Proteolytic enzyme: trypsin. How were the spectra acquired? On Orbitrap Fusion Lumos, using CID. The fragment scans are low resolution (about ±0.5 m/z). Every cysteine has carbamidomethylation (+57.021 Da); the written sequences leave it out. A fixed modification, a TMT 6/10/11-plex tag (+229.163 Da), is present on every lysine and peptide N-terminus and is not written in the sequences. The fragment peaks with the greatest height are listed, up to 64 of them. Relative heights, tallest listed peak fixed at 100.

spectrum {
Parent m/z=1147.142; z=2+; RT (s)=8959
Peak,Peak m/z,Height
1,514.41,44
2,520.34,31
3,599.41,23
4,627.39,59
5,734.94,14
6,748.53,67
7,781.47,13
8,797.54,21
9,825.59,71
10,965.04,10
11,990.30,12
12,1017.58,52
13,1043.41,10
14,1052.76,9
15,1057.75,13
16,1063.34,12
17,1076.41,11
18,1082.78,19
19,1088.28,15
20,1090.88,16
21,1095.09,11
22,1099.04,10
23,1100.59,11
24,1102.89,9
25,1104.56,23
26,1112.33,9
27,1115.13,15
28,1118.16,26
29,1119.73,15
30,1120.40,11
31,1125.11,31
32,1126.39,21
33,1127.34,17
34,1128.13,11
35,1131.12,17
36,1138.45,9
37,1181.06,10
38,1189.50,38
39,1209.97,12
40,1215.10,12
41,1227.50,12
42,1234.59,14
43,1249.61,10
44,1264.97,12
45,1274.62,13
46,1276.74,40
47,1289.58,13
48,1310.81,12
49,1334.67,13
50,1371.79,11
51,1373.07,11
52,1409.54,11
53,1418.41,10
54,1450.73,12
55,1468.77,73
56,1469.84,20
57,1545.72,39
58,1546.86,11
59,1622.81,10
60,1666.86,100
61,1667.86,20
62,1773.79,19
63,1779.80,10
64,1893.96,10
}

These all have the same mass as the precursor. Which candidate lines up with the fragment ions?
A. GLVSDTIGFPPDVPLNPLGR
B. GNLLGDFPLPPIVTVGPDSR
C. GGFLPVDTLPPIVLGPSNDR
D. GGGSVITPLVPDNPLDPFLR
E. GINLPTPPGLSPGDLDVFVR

The peptide is GINLPTPPGLSPGDLDVFVR (E).

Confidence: very high
Fragment ions: 1666.86 = y16; 1468.77 = y14; 825.59 = b6; 748.53 = y6; 627.39 = b4; 1017.58 = y9; 514.41 = b3; 1276.74 = b11; 1545.72 = b14; 1189.50 = b10; 520.34 = y4; 1104.56 = y10; 599.41 = a4; 797.54 = a6; 1667.86 = y16 iso1; 1469.84 = y14 iso1; 1773.79 = b16; 734.94 = y14^2; 1274.62 = y12; 1450.73 = y14-H2O; 1371.79 = y13; 1546.86 = b14 iso1; 1076.41 = b9; 1893.96 = y18; 1779.80 = y17; 1138.45 = precursor-H2O^2